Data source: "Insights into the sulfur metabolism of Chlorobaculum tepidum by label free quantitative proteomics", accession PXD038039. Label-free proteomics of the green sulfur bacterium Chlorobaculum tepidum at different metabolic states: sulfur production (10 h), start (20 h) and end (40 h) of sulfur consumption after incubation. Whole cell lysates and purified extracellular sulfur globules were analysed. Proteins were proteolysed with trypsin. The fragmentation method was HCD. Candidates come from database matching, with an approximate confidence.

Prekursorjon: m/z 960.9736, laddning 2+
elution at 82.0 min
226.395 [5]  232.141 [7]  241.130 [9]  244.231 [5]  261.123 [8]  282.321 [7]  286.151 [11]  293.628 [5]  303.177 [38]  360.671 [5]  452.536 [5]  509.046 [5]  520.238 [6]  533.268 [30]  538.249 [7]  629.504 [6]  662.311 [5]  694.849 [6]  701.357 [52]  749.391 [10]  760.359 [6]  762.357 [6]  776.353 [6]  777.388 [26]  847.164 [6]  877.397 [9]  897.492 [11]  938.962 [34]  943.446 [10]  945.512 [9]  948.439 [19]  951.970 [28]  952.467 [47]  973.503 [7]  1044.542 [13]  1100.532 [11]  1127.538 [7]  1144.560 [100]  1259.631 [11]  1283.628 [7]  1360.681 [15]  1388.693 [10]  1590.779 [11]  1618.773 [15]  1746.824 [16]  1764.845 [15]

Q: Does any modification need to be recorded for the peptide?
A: Nope.

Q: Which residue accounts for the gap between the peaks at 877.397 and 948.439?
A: It works out to 71.042, which fits alanine (A) (residue mass 71.037).

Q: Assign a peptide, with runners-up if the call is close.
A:
- IGYGETRPVATNETEAGR, firm, 99%

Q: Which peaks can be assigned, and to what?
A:
m/z 1144.560: y11
m/z 701.357: y13^2
m/z 952.467: precursor-NH3^2
m/z 303.177: y3
m/z 533.268: y5
m/z 951.970: precursor-H2O^2
m/z 777.388: b7
m/z 948.439: y9
m/z 1746.824: b17
m/z 1360.681: a13
m/z 1618.773: b15
m/z 1044.542: b10
m/z 1259.631: b12
m/z 286.151: y3-NH3
m/z 1590.779: a15
m/z 749.391: a7
m/z 1388.693: b13
m/z 945.512: a9
m/z 877.397: y8
m/z 1127.538: y11-NH3
m/z 973.503: b9
m/z 232.141: y2
m/z 1283.628: y12-NH3
m/z 694.849: b13^2
m/z 760.359: b7-NH3
m/z 776.353: y7
m/z 520.238: b5
m/z 662.311: y6

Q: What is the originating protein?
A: OmpA family protein (CT1353, Q8KCR0), residues 187 to 204.

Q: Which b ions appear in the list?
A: b5, b7, b9, b10, b12, b13, b15 and b17.

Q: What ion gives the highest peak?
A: Peak m/z 1144.560 -> y11: the last 11 residues (PVATNETEAGR), charge 1+.